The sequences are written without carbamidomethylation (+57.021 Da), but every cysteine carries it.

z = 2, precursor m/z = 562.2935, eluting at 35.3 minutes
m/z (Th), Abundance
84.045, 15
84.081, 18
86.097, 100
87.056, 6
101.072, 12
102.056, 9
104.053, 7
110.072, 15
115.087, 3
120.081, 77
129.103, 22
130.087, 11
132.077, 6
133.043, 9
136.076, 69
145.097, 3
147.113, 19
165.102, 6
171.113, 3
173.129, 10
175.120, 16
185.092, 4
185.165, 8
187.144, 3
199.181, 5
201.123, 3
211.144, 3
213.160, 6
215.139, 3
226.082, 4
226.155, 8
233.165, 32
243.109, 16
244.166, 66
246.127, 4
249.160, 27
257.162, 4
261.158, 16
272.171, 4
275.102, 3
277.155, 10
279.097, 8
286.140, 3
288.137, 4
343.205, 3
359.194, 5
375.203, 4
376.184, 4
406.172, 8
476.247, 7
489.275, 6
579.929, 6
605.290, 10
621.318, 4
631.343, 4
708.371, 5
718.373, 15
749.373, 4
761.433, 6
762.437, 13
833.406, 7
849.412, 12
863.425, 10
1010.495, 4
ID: LFNQYVDPK
Confidence: high
Mods: none
Mass error: +1.3 ppm
Backbone bonds with an ion: 7 of 8
Explained peaks: 147.113: y1; 244.166: y2; 359.194: y3; 621.318: y5; 863.425: y7; 1010.495: y8; 261.158: b2; 375.203: b3; 129.103: y1-H2O; 130.087: y1-NH3; 226.155: y2-H2O; 233.165: a2; 243.109: internal-NQ; 406.172: internal-NQY; 84.045: immonium Q-NH3; 84.081: immonium K-NH3; 86.097: immonium L/I; 87.056: immonium N; 101.072: immonium Q; 120.081: immonium F; 136.076: immonium Y

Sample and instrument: Protein digestion was performed with trypsin. The peptide ions were fragmented by HCD.